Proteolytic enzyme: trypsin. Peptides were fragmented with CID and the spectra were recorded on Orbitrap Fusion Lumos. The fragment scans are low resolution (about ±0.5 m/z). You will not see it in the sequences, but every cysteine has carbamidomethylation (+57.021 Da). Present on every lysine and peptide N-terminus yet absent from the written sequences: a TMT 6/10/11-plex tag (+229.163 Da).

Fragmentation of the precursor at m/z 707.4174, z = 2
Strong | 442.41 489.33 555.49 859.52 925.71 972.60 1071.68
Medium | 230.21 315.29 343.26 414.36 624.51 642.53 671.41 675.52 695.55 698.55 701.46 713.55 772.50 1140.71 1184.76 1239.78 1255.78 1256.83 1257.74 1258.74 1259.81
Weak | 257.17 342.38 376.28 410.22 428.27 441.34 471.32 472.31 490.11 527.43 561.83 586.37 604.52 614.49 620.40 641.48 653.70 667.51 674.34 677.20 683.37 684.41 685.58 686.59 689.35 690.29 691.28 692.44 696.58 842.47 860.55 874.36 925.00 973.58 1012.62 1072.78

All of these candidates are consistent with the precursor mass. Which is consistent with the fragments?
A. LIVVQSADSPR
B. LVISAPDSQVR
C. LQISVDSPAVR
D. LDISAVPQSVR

Best fit: B
Matched b and y ions: 5 for A, 16 for B, 9 for C and 8 for D.

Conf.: 99%
Peaks accounted for:
489.33	y4
925.71	b7
972.60	y9
1071.68	y10
859.52	y8
442.41	b2
555.49	b3
343.26	b1
642.53	b4
713.55	b5
695.55	b5-H2O
698.55	precursor-H2O²⁺
701.46	y6
315.29	a1
772.50	y7
1239.78	b10
1140.71	b9
624.51	b4-H2O
414.36	a2
684.41	y6-NH3
1012.62	b8
1072.78	y10 M+1
973.58	y9 M+1
472.31	y4-NH3
860.55	y8 M+1